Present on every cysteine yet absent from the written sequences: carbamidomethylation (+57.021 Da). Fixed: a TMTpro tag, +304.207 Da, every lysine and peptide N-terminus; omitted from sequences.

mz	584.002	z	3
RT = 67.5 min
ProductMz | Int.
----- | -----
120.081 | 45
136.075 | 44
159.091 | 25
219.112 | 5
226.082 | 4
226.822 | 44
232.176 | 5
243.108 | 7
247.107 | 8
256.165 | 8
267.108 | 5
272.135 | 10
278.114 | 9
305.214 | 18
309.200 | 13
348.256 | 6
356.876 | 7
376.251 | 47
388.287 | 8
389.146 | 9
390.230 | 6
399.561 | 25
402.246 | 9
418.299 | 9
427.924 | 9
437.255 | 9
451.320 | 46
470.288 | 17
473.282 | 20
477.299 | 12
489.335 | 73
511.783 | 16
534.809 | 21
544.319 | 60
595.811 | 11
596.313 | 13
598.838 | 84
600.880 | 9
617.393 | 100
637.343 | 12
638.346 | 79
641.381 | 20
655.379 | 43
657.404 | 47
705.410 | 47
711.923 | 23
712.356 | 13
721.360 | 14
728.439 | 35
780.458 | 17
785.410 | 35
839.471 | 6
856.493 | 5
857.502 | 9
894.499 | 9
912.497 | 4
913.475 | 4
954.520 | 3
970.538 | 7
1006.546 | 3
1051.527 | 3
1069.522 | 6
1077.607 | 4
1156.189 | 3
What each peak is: 136.08 imm Y; 256.17 int AIA; 272.14 y2-NH3; 305.21 cleaved tag; 348.26 a1; 376.25 b1; 402.25 y3; 473.28 y4; 489.34 b2; 544.32 y5; 617.39 b3; 657.40 y6; 728.44 y7; 780.46 b4; 839.47 y8-NH3; 856.49 y8; 894.50 b5; 970.54 y9
Rank 1: AIQYNQAIAALNR
Conf.: firm, 99%
Backbone bonds with an ion: 10 of 12 | Observed mass: 1748.984 Da | Residues whose order the peaks leave open: L11-R13

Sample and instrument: The proteins were cleaved with trypsin. MS/MS acquired on Orbitrap Fusion Lumos.